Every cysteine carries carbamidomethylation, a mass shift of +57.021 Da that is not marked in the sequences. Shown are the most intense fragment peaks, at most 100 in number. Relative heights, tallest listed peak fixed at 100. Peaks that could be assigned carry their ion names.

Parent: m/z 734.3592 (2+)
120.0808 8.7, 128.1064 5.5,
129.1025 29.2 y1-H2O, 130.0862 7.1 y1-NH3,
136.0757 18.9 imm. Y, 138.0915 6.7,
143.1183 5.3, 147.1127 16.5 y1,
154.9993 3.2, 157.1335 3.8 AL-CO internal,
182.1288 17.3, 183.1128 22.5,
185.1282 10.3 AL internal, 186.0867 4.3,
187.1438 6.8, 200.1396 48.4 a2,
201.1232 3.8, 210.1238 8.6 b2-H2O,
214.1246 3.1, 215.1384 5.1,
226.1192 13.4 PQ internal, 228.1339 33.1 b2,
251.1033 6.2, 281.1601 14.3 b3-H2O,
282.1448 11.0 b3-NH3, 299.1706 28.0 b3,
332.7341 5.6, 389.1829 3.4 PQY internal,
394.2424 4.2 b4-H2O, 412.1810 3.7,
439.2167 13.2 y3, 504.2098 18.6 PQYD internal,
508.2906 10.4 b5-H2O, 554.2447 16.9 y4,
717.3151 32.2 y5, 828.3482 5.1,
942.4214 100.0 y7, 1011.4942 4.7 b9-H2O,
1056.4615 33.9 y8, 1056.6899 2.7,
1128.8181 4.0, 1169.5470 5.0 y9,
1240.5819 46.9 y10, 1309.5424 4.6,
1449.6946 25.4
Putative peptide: QVALNPQYDYEK
ID confidence: 99%
Lower-ranked matches: none in contention
Chemical formula: C66H98N16O22
Calculated mass: 1466.7042 Da
Precursor error: -0.2 ppm
Intensity explained: 78%
Cleavages seen: 8 of 11
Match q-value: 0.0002
Source protein: DUF541 domain-containing protein (SAMN05444388_11433, A0A1M6XYU0)
Organism: Flavobacterium johnsoniae
Order not shown by the fragments: Q1-V2, P6-Q7, Y10-E11

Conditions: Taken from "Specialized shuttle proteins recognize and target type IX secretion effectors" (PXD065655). The sample is from Flavobacterium johnsoniae. Sample details: strain: CJ1827 (streptomycin-resistant derivative of ATCC 17061); material: cell lysate; medium: Casitone Yeast Extract (CYE); extract: anti-GFP co-immunoprecipitation after DSSO cross-linking. The digesting enzyme was trypsin. Analysis was carried out on Q Exactive Plus. Note that fragments of known charge are reported as if singly charged.